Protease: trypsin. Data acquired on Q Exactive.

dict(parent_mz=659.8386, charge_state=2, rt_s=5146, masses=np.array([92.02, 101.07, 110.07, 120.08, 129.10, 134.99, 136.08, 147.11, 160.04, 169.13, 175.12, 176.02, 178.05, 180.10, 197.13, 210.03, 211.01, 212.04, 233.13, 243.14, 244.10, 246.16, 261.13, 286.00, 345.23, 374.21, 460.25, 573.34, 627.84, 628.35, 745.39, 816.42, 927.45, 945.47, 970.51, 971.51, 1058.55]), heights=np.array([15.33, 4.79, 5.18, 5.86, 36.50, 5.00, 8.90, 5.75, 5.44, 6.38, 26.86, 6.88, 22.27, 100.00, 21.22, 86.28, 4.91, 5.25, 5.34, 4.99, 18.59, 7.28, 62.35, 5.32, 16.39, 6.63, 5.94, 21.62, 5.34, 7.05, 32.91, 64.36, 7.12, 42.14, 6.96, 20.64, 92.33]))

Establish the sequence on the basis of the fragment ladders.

The precursor ion (m/z 659.8386, charge 2+) has a neutral mass of 1317.663 Da.

The y-ion series, read from the C-terminus, with a start of 19.018 (water plus a proton):
y1 175.12: +156.10 = R
y2 246.16: +71.04 = A
y3 345.23: +99.07 = V
y4 460.25: +115.02 = D
y5 573.34: +113.09 = L/I
y7 745.39: +172.05 = a gap that fits D + G (order open)
y8 816.42: +71.03 = A
y9 945.47: +129.05 = E
y10 1058.55: +113.08 = L/I
From the last y ion to the intact peptide (MH+): 260.12 = a gap that fits L/I + M(+15.99), or P + Y (order open)

b series, read from the N-terminus, starting from a proton (1.007):
b2 261.13: +260.12 = a gap that fits L/I + M(+15.99), or P + Y (order open)
b3 374.21: +113.08 = L/I

These singly charged ions give only part of the sequence: <260.12>LEA<172.05>LDVAR. Any L could be I.

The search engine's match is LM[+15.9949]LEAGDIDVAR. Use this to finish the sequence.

The gap of 260.12 is LM[+15.9949], calculated 260.119.
The gap of 172.05 is GD, calculated 172.048.
The peptide's calculated mass is 1317.660 Da.

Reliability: firm, 99%
Peak identities: 175.12: y1 | 197.13: b2-CH4SO | 233.13: a2 | 243.14: int(LE) | 246.16: y2 | 261.13: b2 | 345.23: y3 | 374.21: b3 | 460.25: y4 | 573.34: y5 | 627.84: precursor-CH4SO 2+ | 628.35: precursor-CH4SO 2+ iso1 | 745.39: y7 | 816.42: y8 | 927.45: y9-H2O | 945.47: y9 | 1058.55: y10